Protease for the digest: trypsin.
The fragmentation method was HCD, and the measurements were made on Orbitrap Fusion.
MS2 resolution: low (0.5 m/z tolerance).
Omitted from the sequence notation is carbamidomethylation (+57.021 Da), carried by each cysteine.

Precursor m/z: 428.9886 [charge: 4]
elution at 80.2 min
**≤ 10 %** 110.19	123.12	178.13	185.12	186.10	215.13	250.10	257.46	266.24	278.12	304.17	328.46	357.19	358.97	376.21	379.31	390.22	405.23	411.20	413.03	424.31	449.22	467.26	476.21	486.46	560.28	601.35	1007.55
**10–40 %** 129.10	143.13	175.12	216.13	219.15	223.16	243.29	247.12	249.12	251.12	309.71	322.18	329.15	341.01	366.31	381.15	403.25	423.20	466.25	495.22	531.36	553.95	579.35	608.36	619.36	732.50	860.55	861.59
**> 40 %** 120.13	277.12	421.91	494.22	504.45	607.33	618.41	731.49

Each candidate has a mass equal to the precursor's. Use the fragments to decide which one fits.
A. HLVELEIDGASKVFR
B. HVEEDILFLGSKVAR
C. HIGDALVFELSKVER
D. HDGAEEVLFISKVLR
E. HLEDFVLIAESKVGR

C; HIGDALVFELSKVER. Number of matched b and y ions: 4 for A, 5 for B, 18 for C, 5 for D and 7 for E.

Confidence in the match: confident
Fragment assignments: 494.22 (b5) | 504.45 (y8++) | 618.41 (y5) | 120.13 (imm. F) | 731.49 (y6) | 607.33 (b6) | 421.91 (y7-H2O++) | 466.25 (a5) | 860.55 (y7) | 423.20 (b4) | 366.31 (y6++) | 553.95 (y9++) | 223.16 (a2) | 403.25 (y3) | 251.12 (b2) | 175.12 (y1) | 732.50 (y6 isotope) | 531.36 (y4) | 495.22 (b5 isotope) | 579.35 (a6) | 309.71 (y5++) | 619.36 (y5 isotope) | 608.36 (b6 isotope) | 861.59 (y7 isotope) | 405.23 (b4-H2O) | 304.17 (y2) | 1007.55 (y8) | 424.31 (b4 isotope) | 476.21 (b5-H2O) | 266.24 (y4++)